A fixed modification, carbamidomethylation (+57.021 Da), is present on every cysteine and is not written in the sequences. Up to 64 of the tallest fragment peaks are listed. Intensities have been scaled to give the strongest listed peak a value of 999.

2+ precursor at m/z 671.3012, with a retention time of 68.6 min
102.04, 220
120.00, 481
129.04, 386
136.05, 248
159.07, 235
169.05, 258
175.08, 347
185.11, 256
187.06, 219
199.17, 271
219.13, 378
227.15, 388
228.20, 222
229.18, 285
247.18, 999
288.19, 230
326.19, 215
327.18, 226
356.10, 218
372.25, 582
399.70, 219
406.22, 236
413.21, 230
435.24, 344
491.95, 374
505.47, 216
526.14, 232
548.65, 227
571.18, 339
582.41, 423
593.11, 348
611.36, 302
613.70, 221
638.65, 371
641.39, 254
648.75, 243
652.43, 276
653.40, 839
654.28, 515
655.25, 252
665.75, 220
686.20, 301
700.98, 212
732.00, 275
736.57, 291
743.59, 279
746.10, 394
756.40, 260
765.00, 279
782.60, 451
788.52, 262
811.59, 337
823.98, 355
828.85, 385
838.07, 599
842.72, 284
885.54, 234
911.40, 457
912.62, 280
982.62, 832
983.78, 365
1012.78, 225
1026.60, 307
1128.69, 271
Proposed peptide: EGEDEEAFFLR [0.99]
Molecular formula: C59H84N14O22
Monoisotopic mass: 1340.5885 Da
Precursor error: -0.5 ppm
Share of listed intensity explained: 25%
Bond coverage: 8 of 10
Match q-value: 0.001
Source protein: mRNA export factor GLE1 (TGME49_259172, S8F7B2)
Location: 641-651
Neutral mass: 1340.588 Da
Order not fixed by the main ion series: E1-G2, F9-L10
Ion assignments:
- 102.04: a1
- 120.00: imm. F
- 159.07: a2
- 169.05: b2-H2O
- 175.08: y1
- 187.06: b2
- 288.19: y2 or a3
- 327.18: y5^2
- 413.21: b4-H2O
- 435.24: y3
- 582.41: y4
- 653.40: y5
- 782.60: y6
- 911.40: y7
- 1026.60: y8

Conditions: Sample origin: Toxoplasma gondii. Proteins were cut into peptides with trypsin. Analysis was carried out on Orbitrap Eclipse. Fragments were measured at unit resolution, so match them within 0.5 m/z.